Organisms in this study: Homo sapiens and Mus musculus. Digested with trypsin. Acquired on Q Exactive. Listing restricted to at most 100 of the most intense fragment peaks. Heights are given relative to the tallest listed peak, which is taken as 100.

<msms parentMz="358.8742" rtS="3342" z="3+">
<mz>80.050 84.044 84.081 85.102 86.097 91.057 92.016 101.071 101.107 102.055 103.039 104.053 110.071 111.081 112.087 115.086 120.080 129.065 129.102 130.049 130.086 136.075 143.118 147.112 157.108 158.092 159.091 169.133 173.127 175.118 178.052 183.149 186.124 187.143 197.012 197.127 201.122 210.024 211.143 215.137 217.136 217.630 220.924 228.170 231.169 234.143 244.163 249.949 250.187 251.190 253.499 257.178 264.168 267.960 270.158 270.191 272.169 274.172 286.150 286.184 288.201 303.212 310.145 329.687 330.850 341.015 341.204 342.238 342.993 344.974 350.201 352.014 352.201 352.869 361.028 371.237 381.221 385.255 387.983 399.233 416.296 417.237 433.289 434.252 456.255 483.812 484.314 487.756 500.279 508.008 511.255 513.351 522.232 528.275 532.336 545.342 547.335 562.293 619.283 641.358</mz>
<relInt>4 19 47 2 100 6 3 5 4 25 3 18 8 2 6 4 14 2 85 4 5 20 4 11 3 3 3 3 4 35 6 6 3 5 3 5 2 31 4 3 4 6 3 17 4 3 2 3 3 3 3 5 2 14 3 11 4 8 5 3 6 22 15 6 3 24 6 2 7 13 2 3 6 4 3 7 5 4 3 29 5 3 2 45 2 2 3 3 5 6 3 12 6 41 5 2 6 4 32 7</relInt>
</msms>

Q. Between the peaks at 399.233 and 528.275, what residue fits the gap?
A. Between the peaks lies a gap of 129.042, matching glutamate (E), for which the residue mass is 129.043.

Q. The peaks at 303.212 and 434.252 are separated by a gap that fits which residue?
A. For a gap of 131.040, the match is methionine (M), with residue mass 131.040.

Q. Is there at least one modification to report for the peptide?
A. Nope.

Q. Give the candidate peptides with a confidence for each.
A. RLEEIMKR
Confidence: 95%

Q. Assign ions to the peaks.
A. 84.044 is imm. E-H2O, 84.081 is imm. K-NH3, 86.097 is imm. L/I, 101.107 is imm. K, 102.055 is imm. E, 104.053 is imm. M, 112.087 is imm. R-NH3, 157.108 is y1-H2O, 158.092 is y1-NH3, 175.118 is y1, 217.630 is y3++, 270.191 is b2, 274.172 is y4++, 286.184 is y2-NH3, 303.212 is y2, 329.687 is y5-H2O++, 352.869 is precursor-H2O+++, 371.237 is a3, 381.221 is b3-H2O, 399.233 is b3, 434.252 is y3, 500.279 is a4, 528.275 is b4, 547.335 is y4, 641.358 is b5

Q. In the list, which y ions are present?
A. y1, y2, y3 and y4.